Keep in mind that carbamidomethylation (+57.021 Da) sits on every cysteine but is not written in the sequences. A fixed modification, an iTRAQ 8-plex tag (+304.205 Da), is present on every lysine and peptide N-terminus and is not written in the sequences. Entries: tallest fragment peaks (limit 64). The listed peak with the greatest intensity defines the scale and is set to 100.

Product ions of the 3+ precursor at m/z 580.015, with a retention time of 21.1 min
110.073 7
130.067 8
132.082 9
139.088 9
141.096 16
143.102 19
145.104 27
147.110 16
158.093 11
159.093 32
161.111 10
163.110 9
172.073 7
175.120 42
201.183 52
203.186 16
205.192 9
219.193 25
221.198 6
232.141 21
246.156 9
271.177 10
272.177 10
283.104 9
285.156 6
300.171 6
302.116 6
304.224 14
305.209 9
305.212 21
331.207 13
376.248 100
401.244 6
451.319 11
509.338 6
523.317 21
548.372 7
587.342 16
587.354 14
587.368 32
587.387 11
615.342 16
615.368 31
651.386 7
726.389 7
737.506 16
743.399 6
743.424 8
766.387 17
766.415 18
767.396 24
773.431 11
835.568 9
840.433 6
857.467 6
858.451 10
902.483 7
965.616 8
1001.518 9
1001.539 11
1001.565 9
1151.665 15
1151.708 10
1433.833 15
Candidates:
* KVEADWILR, probability 0.99
Mods: only the fixed ones | Chemical formula: C66[13C]14H132N20[15N]2O20 | Theoretical neutral mass: 1737.0399 Da | Bond coverage: 5 of 8 | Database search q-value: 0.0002 | Order not shown by the fragments: A4-D5, W6-L8
Ion assignments: 158.093 -> y1-NH3, 159.093 -> imm W, 175.120 -> y1, 271.177 -> y2-NH3, 305.212 -> tag ion, 587.368 -> y4, 737.506 -> b1, 773.431 -> y6, 902.483 -> y7, 965.616 -> b3, 1001.539 -> y8, 1151.708 -> b5, 1433.833 -> b7-NH3

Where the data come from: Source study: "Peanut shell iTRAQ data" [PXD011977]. The origin of the sample is Arachis hypogaea. Conditions of this sample: run type: fraction series; material: shell; extract: high-pH reversed-phase peptide fraction; itraq channels: mixed treatment conditions. Proteolysis: trypsin. Spectra from TripleTOF 5600.